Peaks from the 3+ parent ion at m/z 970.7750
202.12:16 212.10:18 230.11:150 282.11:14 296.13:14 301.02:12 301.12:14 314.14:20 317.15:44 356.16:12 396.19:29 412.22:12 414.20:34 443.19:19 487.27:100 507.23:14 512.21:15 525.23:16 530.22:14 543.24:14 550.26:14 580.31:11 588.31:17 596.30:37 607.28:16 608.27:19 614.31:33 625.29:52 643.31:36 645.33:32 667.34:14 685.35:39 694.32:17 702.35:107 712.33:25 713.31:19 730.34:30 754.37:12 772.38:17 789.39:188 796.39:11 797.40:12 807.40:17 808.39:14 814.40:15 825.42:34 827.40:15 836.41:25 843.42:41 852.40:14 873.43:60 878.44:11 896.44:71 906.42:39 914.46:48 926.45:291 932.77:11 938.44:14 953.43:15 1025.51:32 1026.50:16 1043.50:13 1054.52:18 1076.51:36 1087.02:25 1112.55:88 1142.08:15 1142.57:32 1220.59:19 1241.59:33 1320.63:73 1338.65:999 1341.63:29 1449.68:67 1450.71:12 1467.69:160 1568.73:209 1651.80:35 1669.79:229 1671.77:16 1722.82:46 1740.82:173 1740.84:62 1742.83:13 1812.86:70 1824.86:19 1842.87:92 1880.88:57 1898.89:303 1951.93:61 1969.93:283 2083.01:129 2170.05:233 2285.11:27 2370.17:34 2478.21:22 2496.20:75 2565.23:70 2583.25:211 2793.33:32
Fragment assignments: 202.12 (a2); 212.10 (b2-18); 230.11 (b2); 296.13 (internal-PES-18); 314.14 (internal-PES); 317.15 (b3); 356.16 (b4-18); 414.20 (internal-TPSQ); 443.19 (b5-98); 487.27 (y4); 530.22 (b6-98); 550.26 (internal-PESVH); 588.31 (y5); 643.31 (b7-98); 645.33 (y6); 702.35 (y7); 730.34 (b8-98); 789.39 (y8); 843.42 (b9-98); 906.42 (y18^2+); 914.46 (b10-98); 926.45 (y9); 1025.51 (y10); 1076.51 (y22-18^2+); 1112.55 (y11); 1142.08 (y23^2+); 1142.57 (y23^2+ iso1); 1241.59 (y12); 1320.63 (y13-18); 1338.65 (y13); 1449.68 (y14-18); 1467.69 (y14); 1568.73 (y15); 1669.79 (y16); 1722.82 (y17-18); 1740.82 (y17); 1880.88 (y19-18); 1898.89 (y19); 1951.93 (y20-18); 1969.93 (y20); 2083.01 (y21); 2170.05 (y22); 2370.17 (y24); 2496.20 (y26-98); 2583.25 (y27-98)
Match: TQSGS[+79.9663]SLSLASAATTEPESVHSGGTPSQR
Conf.: 50%
Alternative assignments: TQSGSS[+79.9663]LSLASAATTEPESVHSGGTPSQR (confidence 25%); TQSGSSLS[+79.9663]LASAATTEPESVHSGGTPSQR (confidence 20%)
The site of the modification is ambiguous.
Protein's organism: Homo sapiens | Observed mass: 2909.303 Da

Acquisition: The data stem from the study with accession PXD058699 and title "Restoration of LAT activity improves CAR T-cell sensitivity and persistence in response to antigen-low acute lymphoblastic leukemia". The specimen is from Homo sapiens. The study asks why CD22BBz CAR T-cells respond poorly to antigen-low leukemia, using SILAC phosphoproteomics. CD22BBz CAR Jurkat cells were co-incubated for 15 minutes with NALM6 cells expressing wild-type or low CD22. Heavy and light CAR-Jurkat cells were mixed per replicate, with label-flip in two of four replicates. Peptides were produced with trypsin as the protease. Source instrument: Q Exactive HF-X. Where isotope peaks gave a fragment's charge, it was converted to its singly charged m/z.